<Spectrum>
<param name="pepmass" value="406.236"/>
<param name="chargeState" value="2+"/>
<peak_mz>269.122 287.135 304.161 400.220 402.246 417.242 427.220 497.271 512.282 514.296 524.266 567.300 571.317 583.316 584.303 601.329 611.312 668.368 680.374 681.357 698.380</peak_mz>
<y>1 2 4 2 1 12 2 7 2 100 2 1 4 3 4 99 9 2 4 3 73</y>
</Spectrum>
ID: LPSPIER 99%
Mods: none | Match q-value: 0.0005 | Cleavage: one end was not made by the enzyme | Order not shown by the fragments: E6-R7
Annotation: 514.30 (y4), 601.33 (y5), 698.38 (y6), 417.24 (y3), 497.27 (y4-NH3), 584.30 (y5-NH3), 680.37 (y6-H2O), 304.16 (y2), 681.36 (y6-NH3), 583.32 (y5-H2O), 287.14 (y2-NH3), 524.27 (PSPIE internal), 427.22 (SPIE internal), 400.22 (y3-NH3)

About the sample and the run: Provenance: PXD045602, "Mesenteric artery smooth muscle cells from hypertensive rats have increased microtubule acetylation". The sample was obtained from Rattus norvegicus. Mesenteric arteries (100 µg) immunoprecipitated with anti-acetylated tubulin antibodies, eluted, modified FASP, trypsin plus Glu-C digestion, STAGE-tip cleanup; timsTOF Pro LC-MS/MS. Sample details: material: mesenteric artery; extract: anti-acetylated tubulin immunoprecipitation, trypsin and Glu-C digest. Proteins were subjected to digestion with trypsin. Note that the instrument was timsTOF Pro. Fragment peaks have been charge-reduced to 1+ wherever their charge could be determined.